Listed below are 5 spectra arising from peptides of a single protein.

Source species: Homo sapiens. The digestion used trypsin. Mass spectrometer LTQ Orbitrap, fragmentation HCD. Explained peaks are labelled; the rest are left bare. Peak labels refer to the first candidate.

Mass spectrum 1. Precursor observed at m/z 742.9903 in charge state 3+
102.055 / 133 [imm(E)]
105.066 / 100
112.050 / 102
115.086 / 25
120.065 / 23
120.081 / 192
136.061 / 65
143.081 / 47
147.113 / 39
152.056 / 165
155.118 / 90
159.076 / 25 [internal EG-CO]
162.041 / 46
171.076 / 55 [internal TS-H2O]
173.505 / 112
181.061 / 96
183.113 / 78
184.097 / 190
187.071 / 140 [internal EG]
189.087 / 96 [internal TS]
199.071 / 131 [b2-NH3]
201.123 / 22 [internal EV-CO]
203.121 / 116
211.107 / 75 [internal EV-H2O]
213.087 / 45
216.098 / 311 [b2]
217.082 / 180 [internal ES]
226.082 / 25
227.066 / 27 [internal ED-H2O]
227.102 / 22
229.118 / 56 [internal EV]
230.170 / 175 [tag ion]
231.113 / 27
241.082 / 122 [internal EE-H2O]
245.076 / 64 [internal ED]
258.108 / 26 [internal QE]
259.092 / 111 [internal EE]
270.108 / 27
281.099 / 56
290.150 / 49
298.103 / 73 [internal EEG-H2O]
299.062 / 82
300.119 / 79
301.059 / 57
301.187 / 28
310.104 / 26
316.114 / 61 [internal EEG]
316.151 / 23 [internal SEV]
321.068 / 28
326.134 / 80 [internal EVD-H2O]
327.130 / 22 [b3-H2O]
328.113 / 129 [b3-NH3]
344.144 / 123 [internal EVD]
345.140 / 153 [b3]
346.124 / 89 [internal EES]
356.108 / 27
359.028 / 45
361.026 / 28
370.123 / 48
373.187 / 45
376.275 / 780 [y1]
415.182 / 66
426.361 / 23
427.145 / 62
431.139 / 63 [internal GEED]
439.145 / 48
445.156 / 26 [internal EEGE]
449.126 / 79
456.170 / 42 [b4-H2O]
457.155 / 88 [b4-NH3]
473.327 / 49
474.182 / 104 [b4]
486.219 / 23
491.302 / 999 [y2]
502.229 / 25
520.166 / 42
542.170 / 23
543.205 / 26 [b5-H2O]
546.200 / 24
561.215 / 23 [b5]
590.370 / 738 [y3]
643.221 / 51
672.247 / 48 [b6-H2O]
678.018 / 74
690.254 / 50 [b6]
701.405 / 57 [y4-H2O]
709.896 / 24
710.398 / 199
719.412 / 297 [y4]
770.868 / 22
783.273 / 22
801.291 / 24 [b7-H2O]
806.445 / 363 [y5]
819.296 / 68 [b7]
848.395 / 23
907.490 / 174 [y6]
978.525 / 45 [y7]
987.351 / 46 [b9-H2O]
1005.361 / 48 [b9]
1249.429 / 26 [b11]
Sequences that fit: {"SQEESEEGEEDATSEVDK(tmt)": "99%"}

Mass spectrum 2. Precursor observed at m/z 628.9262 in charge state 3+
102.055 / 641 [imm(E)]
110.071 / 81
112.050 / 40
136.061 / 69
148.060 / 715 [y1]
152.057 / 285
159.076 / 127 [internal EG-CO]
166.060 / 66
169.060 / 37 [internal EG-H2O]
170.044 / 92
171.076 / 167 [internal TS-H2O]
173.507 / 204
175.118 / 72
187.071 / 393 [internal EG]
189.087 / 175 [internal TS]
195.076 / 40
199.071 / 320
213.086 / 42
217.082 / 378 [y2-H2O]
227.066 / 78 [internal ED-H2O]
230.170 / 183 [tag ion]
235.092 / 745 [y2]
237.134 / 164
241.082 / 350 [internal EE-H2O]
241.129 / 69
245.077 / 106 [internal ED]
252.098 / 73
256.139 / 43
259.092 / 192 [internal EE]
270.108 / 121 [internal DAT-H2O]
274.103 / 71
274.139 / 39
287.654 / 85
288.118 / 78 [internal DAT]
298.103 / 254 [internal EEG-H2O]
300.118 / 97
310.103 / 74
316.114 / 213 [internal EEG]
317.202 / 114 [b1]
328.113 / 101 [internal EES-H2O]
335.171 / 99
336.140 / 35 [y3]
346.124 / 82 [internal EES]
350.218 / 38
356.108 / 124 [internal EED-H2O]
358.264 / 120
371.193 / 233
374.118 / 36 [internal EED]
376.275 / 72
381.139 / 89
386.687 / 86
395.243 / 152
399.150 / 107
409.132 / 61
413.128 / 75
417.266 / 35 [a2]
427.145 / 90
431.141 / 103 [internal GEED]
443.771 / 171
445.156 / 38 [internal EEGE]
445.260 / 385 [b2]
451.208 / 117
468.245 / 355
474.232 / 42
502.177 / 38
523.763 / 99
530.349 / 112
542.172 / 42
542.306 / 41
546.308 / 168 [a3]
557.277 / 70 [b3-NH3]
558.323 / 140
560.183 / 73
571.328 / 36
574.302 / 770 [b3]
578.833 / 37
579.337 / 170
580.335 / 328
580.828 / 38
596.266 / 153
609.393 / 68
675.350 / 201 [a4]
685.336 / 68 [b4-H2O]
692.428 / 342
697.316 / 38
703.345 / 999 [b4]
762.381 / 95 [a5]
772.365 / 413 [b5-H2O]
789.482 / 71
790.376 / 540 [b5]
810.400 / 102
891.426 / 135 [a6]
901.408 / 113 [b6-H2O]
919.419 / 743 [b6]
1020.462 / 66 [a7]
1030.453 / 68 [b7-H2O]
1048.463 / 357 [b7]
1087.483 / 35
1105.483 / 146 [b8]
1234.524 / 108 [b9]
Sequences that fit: {"(tmt)-SQEESEEGEEDATSE": "99%"}

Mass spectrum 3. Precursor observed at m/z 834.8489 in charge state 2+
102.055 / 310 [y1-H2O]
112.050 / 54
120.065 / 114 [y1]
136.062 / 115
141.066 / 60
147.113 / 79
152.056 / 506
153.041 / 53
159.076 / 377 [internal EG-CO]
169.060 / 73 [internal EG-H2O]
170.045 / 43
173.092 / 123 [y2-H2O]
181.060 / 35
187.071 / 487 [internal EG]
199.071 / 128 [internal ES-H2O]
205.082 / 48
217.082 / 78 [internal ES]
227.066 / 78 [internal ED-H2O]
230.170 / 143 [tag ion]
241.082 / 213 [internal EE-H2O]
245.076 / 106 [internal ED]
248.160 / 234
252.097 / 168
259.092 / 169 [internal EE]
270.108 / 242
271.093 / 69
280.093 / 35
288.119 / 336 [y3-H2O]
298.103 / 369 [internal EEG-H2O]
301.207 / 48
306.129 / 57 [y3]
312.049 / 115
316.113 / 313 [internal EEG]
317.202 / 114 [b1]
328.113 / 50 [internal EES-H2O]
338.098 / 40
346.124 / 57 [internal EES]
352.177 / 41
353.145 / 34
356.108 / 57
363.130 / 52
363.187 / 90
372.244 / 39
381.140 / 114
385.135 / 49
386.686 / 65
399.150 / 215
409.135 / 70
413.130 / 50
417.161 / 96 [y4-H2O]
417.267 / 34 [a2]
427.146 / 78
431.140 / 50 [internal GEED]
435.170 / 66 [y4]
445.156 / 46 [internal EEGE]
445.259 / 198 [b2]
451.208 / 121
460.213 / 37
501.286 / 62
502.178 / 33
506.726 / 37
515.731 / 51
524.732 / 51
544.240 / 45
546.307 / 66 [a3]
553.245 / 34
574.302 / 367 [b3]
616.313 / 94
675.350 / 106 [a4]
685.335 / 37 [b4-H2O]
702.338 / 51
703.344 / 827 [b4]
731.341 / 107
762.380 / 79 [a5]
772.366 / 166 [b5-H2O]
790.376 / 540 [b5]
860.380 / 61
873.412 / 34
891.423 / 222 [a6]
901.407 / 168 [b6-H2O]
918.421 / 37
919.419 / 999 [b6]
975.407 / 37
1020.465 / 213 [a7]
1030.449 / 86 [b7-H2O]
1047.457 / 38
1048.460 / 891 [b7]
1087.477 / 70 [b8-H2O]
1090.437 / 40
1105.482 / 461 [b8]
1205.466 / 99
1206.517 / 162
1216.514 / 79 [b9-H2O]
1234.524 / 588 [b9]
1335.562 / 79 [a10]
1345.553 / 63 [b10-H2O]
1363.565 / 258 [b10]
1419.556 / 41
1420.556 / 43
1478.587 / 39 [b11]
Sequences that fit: {"(tmt)-SQEESEEGEEDAT": "99%"}

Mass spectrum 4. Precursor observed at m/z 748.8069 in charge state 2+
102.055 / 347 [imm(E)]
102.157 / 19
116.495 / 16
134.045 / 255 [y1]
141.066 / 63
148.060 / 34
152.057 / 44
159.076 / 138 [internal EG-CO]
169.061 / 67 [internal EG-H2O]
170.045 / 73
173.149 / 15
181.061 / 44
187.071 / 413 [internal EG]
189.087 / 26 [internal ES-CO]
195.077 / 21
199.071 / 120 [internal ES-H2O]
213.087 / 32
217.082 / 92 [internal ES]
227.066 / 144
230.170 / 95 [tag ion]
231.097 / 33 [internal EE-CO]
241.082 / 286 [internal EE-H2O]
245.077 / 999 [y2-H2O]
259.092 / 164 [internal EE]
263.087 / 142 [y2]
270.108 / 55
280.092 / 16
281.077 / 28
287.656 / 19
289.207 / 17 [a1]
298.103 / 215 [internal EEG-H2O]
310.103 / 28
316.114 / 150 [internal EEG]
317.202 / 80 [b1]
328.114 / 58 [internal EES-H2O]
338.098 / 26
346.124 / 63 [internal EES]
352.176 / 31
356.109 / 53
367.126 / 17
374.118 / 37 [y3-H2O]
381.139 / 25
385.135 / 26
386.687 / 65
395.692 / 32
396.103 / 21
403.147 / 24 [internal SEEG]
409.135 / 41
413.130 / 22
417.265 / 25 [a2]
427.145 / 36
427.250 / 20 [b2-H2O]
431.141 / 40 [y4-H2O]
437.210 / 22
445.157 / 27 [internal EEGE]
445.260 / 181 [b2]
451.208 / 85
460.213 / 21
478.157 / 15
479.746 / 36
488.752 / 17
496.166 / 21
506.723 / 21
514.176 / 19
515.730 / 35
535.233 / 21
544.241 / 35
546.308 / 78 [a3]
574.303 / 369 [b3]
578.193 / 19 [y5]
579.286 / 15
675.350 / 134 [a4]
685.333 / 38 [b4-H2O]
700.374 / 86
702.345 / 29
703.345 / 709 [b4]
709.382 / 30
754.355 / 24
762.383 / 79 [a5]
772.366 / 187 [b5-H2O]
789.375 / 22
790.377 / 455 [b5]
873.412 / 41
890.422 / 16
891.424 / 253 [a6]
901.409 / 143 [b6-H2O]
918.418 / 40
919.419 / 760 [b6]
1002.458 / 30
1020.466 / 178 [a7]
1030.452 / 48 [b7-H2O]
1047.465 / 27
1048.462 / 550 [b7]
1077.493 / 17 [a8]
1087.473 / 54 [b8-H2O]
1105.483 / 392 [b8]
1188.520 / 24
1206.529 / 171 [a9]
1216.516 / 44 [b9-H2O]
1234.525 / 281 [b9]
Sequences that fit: {"(tmt)-SQEESEEGEED": "99%"}

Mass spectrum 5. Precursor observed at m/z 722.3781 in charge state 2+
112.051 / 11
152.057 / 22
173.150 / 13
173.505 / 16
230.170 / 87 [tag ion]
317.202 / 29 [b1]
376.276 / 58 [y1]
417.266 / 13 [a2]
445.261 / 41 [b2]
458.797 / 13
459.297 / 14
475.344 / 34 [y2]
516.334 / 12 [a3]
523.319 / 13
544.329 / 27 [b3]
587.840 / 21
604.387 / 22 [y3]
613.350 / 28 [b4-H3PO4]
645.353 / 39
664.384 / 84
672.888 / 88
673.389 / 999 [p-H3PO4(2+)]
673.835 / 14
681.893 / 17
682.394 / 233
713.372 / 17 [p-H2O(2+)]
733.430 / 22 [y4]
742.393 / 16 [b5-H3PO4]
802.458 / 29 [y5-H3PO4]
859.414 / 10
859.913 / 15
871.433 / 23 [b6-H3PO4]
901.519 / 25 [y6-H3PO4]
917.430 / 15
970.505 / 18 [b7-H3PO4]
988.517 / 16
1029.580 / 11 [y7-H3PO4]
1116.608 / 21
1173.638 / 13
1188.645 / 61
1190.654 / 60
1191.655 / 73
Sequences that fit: {"(tmt)-SQVS(ph)EEVK(tmt)": "99%"}

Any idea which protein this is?
Secretogranin-1 (CHGB, P05060).

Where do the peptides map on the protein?
SQVSEEVK (146-153), SQEESEEGEED (259-269), SQEESEEGEEDAT (259-271), SQEESEEGEEDATSE (259-273), SQEESEEGEEDATSEVDK (259-276).

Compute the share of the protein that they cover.
4% (26 of 677 residues).